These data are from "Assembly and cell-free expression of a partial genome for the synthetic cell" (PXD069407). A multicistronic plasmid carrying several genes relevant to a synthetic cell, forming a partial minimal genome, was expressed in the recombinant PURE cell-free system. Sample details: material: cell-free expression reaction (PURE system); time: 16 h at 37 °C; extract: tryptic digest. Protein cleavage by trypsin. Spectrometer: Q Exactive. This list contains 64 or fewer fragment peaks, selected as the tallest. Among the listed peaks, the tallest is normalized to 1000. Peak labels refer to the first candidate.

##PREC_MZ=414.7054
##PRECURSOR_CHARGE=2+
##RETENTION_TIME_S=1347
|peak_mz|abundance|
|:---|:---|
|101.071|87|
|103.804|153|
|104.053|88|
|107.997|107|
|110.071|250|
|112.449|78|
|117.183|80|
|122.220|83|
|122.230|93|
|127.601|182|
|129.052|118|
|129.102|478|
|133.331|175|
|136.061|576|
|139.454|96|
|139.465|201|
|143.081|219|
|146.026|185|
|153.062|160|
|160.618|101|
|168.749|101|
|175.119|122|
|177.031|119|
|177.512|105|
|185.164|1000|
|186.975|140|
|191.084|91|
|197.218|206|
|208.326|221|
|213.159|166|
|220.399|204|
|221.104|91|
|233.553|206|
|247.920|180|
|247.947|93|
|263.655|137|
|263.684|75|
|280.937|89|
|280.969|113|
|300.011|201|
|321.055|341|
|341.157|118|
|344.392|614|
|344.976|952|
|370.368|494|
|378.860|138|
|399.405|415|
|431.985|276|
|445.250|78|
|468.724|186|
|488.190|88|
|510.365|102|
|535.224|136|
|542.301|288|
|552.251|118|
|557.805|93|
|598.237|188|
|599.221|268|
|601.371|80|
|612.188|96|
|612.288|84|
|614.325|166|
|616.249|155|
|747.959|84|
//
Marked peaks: 101.071 = imm(Q), 104.053 = imm(M), 110.071 = imm(H), 185.164 = a2, 213.159 = b2, 341.157 = y3, 488.190 = y4, 552.251 = y5-CH4SO, 599.221 = y5-NH3, 616.249 = y5
Rank 1: IVQM(+15.99)HAN, probability 0.45
Observed mass: 827.396 Da